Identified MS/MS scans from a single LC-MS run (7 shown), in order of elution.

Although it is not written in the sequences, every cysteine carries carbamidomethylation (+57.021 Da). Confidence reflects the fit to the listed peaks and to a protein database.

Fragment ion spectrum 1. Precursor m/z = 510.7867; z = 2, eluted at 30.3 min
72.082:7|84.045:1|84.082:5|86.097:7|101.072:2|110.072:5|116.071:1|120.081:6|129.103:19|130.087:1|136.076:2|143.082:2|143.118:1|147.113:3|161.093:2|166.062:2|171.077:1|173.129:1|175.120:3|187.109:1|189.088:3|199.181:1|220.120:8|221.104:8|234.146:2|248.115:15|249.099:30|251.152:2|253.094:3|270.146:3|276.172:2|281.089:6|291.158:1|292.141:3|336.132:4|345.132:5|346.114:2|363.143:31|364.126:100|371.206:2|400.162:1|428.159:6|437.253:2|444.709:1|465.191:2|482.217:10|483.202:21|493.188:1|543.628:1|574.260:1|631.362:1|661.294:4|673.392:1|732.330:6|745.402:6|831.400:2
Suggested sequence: FKNFLHSK
Estimated probability: 90%
Marked peaks: immonium K-NH3 84.082; immonium L/I 86.097; immonium H 110.072; immonium F 120.081; y1-H2O 129.103; y1-NH3 130.087; y1 147.113; y2 234.146; b2 276.172; y3 371.206; y7^2+ 437.253; y5 631.362; y6 745.402
Likely also present: STVASMMHR (2+, m/z 510.24): y1 175.120; b2 189.088; y4 574.260; y5 661.294; y6 732.330; y7 831.400

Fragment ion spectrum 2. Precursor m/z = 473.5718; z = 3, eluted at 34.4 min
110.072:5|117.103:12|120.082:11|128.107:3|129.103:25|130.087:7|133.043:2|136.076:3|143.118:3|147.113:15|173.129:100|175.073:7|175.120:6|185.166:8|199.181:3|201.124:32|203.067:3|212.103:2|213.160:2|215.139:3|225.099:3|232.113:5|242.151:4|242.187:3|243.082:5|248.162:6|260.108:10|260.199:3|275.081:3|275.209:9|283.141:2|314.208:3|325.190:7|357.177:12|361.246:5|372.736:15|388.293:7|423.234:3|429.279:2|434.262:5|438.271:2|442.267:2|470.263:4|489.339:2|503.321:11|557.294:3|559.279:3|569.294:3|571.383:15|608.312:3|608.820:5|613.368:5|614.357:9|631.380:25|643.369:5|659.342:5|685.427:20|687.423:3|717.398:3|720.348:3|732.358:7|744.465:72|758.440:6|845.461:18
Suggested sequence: DSFSHSPGAVSSLK
Estimated probability: 90%
Marked peaks: immonium H 110.072; immonium F 120.082; y1-H2O 129.103; y1-NH3 130.087; y1 147.113; a2 175.073; b2 203.067; y2-H2O 242.187; y2 260.199; y9^2+ 423.234; y4 434.262; y12^2+ 608.820; y7-H2O 643.369; y8 758.440; y9 845.461

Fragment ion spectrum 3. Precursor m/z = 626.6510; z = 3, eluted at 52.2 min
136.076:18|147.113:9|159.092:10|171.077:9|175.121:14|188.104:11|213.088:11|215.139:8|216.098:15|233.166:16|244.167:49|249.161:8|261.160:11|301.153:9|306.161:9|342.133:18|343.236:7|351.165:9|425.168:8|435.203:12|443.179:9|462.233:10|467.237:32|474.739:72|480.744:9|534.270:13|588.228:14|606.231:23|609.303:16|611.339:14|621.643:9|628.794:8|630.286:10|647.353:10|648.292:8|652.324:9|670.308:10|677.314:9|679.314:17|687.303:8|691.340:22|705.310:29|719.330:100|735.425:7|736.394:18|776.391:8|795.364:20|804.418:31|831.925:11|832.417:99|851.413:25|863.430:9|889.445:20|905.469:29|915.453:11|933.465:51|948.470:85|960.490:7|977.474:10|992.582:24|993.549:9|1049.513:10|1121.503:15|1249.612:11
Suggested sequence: NTSNVIKEESELVEMR
Estimated probability: 90%
Marked peaks: y1 175.121; a2 188.104; b2 216.098; y2 306.161; y3 435.203; y4 534.270; y5 647.353; y6 776.391; y14^2+ 831.925; y7 863.430; y9 1121.503; y10 1249.612

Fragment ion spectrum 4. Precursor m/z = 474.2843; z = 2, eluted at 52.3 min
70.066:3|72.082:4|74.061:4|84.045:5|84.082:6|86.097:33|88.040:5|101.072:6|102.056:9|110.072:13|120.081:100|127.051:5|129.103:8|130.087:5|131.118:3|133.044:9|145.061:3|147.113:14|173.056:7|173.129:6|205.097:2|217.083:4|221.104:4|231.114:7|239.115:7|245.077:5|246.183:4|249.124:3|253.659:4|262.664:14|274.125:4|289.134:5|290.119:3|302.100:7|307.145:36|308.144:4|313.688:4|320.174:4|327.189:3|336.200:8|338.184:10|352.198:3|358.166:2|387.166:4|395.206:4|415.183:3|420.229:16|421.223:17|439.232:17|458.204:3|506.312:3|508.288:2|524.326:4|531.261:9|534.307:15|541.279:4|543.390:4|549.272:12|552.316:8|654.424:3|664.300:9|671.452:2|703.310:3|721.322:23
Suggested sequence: EFQALIVK
Estimated probability: 95%
Marked peaks: immonium V 72.082; immonium E-H2O 84.045; immonium K-NH3 84.082; immonium L/I 86.097; immonium Q 101.072; a1 102.056; immonium F 120.081; y1-H2O 129.103; y1-NH3 130.087; y1 147.113; y2 246.183; a2 249.124; b3-H2O 387.166; b4-H2O 458.204; y5 543.390; y6-NH3 654.424; y6 671.452
Likely also present: SLHTLFGDELCK (3+, m/z 473.91): y2 307.145; b3 338.184; y3 420.229; b4 439.232; y4 549.272; b5 552.316; y5 664.300; y6 721.322

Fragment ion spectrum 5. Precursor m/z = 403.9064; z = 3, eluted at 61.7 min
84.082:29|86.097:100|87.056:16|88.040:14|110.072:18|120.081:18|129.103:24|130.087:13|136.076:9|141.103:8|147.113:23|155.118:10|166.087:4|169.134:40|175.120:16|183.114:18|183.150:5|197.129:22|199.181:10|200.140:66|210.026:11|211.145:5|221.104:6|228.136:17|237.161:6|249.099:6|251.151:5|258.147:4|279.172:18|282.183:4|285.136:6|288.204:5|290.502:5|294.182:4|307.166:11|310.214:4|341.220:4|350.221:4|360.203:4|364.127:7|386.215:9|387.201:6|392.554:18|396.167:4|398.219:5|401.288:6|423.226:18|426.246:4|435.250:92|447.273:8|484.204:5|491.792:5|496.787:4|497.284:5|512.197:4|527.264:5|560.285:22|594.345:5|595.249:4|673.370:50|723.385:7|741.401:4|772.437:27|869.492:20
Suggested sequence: NLLPVLHFEK
Estimated probability: 99%
Marked peaks: immonium K-NH3 84.082; immonium L/I 86.097; a1 87.056; immonium H 110.072; immonium F 120.081; y1-H2O 129.103; y1-NH3 130.087; y1 147.113; int(PV-CO) 169.134; int(LP-CO) 183.150; int(PV) 197.129; a2 200.140; int(LP) 211.145; b2 228.136; int(LH) 251.151; y2-H2O 258.147; int(HF) 285.136; y7^3+ 290.502; int(LPV) 310.214; b3 341.220; int(VLH) 350.221; int(LHF) 398.219; y3 423.226; y7-H2O^2+ 426.246; y7^2+ 435.250; int(PVLH) 447.273; y8^2+ 491.792; int(LHFE) 527.264; y4 560.285; int(PVLHF) 594.345; y5 673.370; int(PVLHFE) 723.385; y6 772.437; y7 869.492

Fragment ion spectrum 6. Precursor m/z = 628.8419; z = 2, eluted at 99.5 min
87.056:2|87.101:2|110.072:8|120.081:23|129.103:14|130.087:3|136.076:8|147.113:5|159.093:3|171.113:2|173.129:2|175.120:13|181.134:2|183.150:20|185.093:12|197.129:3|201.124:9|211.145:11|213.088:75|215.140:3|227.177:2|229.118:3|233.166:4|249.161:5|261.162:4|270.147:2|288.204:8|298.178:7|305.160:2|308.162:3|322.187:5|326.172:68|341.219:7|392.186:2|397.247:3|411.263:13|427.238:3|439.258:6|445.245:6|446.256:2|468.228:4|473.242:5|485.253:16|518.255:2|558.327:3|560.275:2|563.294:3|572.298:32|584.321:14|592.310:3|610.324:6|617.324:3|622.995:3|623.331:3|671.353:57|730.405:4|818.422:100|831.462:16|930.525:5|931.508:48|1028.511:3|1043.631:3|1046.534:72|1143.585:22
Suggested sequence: LPDIFSVYFR
Estimated probability: 99%
Marked peaks: immonium F 120.081; immonium Y 136.076; y1 175.120; a2 183.150; int(PD-CO) 185.093; int(DI-CO) 201.124; b2 211.145; int(PD) 213.088; int(DI) 229.118; int(IF-CO) 233.166; int(IF) 261.162; a3 298.178; y2-NH3 305.160; b3-H2O 308.162; y2 322.187; b3 326.172; a4 411.263; b4 439.258; y3-NH3 468.228; int(PDIF) 473.242; y3 485.253; int(PDIFS) 560.275; y9-H2O^2+ 563.294; y9^2+ 572.298; y4 584.321; y5 671.353; y6 818.422; y7 931.508; y8 1046.534; y9 1143.585

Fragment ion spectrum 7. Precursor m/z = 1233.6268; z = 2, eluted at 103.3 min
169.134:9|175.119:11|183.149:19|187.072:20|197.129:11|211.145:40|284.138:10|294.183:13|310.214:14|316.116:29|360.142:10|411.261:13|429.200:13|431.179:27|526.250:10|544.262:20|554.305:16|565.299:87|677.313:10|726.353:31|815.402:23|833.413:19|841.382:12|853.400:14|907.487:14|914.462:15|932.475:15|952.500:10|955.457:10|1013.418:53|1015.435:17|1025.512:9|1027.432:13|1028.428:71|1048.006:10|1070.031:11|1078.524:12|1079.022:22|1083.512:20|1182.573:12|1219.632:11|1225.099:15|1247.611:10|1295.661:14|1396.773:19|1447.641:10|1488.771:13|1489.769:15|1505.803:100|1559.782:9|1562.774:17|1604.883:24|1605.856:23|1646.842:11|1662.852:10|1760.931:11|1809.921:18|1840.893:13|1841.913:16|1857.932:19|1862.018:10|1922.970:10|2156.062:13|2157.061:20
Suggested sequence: TEEAIIYSYGFATIASAIPAYSK
Estimated probability: 90%
Marked peaks: b3 360.142; b4 431.179; b5-H2O 526.250; b5 544.262; y5 565.299; y16-NH3^2+ 815.402; y9 907.487; precursor-NH3^2+ 1225.099; y14 1396.773; b14 1559.782; y16 1646.842; y17 1809.921; y18 1922.970

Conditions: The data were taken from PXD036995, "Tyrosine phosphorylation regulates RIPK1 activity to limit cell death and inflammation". The sample was sourced from Homo sapiens. Experimental condition: strain: HEK293T; material: cells; genotype: overexpression of Flag-tagged human RIPK1; treatment: anti-Flag pull-down of Flag-RIPK1; extract: anti-Flag immunoprecipitate, in-gel tryptic digest. The protein sample was treated with trypsin for digestion. Spectra were recorded on Orbitrap Fusion using HCD fragmentation.